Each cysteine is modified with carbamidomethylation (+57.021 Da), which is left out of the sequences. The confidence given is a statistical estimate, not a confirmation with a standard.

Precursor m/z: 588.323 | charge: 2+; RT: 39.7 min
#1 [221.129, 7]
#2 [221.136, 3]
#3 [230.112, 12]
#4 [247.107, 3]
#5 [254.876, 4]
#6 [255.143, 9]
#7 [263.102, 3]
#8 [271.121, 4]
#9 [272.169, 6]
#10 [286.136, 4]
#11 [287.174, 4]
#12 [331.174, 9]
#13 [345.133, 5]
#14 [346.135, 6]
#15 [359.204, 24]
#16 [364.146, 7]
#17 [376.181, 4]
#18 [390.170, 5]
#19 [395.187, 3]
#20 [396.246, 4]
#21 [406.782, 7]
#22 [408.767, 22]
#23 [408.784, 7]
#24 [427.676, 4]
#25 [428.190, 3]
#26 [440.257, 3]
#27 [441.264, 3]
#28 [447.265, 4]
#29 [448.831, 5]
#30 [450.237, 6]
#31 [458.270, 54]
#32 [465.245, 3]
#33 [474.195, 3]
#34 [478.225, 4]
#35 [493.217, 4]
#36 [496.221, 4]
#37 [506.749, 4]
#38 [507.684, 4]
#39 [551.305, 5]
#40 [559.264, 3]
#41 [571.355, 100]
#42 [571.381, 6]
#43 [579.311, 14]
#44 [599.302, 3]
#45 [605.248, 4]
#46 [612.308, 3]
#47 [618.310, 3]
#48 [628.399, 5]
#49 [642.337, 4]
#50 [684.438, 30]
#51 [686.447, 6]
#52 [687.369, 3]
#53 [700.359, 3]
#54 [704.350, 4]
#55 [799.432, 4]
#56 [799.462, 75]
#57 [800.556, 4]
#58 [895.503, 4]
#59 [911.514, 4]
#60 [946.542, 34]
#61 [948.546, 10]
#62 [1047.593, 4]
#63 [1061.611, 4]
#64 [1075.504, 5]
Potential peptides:
- GATFDIIVSPR - 0.99
PTMs: none | Formula: C53H86N14O16 | Calculated monoisotopic mass: 1174.6346 Da | Matched intensity: 63% | Bond coverage: 8 of 10 | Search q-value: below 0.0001 | Precursor neutral mass: 1174.631 Da | Termini: one end was not made by the enzyme
Peaks accounted for: 272.169 (y2) | 359.204 (y3) | 458.270 (y4) | 571.355 (y5) | 684.438 (y6) | 799.462 (y7) | 946.542 (y8) | 1047.593 (y9) | 230.112 (b3) | 255.143 (y2-NH3) | 440.257 (y4-H2O) | 551.305 (y10-NH3^2) | 474.195 (b5-H2O) | 700.359 (b7-H2O) | 799.432 (b8-H2O) | 579.311 (precursor-H2O^2) | 263.102 (int. FD)

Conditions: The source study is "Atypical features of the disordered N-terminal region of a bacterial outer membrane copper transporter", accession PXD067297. Biological source: Caulobacter vibrioides NA1000. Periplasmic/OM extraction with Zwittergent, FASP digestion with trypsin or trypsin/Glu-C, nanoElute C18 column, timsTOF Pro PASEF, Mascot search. Sample details: strain: NA1000; medium: PYE. Peptides were produced with trypsin as the protease. Source instrument: timsTOF Pro.